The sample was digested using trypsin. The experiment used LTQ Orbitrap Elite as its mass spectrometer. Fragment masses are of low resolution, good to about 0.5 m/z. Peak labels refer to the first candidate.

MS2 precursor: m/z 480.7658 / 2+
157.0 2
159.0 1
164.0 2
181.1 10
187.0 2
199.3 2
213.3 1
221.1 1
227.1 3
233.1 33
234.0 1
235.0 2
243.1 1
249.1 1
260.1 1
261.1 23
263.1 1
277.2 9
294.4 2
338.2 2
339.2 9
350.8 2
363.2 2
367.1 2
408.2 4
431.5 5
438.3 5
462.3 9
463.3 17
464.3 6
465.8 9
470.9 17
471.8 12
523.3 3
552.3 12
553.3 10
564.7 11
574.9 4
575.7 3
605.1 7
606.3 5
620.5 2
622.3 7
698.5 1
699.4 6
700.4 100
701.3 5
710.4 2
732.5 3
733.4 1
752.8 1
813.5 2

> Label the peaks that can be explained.
164.0 y1-NH3
181.1 y1
233.1 a2
261.1 b2
277.2 y5++
339.2 y3
408.2 b3
438.3 y4
523.3 b4
553.3 y5
622.3 b5
700.4 y6
701.3 y6 iso1

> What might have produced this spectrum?
FIFDVGTR[+6.0201]
Reliability: 99%
Next best: none

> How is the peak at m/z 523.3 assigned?
m/z 523.3 corresponds to b4, i.e. the first 4 residues (FIFD), charge 1+.

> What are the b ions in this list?
b2, b3, b4 and b5.

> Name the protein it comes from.
Cyclin-K (CCNK, O75909), residues 56 to 63.

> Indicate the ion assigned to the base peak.
mz=700.4; ion=y6; description=the last 6 residues (FDVGTR), charge 1+